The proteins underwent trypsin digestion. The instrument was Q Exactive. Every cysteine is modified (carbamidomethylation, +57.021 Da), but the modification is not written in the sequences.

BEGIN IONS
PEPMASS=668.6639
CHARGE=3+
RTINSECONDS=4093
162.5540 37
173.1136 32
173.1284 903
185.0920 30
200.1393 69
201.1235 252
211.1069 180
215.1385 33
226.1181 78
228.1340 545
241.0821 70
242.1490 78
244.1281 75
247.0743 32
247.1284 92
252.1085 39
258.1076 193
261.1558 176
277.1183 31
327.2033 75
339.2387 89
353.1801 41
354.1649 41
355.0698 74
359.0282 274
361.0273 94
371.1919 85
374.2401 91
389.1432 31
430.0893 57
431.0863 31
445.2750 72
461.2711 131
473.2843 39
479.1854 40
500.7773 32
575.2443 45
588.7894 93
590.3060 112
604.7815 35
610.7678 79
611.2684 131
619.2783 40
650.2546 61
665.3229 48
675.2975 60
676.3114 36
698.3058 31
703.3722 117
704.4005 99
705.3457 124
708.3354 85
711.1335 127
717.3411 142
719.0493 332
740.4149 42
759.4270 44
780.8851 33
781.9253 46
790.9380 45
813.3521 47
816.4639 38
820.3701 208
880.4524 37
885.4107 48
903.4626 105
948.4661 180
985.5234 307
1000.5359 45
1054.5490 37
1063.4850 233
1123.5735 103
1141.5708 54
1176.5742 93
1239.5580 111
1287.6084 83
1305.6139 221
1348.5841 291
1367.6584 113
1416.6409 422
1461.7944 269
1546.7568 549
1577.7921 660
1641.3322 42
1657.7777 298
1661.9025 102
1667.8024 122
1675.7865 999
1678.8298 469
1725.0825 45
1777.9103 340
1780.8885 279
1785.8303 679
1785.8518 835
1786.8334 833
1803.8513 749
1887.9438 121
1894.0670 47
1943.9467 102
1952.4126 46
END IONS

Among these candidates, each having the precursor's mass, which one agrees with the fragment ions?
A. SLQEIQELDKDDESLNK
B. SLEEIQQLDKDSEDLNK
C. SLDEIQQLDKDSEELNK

SLQEIQELDKDDESLNK, listed as A.

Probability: 99%
Annotated peaks: 261.1558 y2, 374.2401 y3, 461.2711 y4, 705.3457 y6, 820.3701 y7, 948.4661 y8, 1063.4850 y9, 1176.5742 y10, 588.7894 y10++, 1305.6139 y11, 717.3411 y12++, 1546.7568 y13, 1675.7865 y14, 1803.8513 y15, 201.1235 b2, 244.1281 y2-NH3, 1287.6084 y11-H2O, 1416.6409 y12-NH3, 708.3354 y12-H2O++, 1657.7777 y14-H2O, 1785.8518 y15-H2O, 1786.8334 y15-NH3, 173.1284 a2, 200.1393 int. LN-CO, 228.1340 int. LN, 242.1490 int. LQ, 258.1076 int. QE, 353.1801 int. LQE-H2O, 371.1919 int. LQE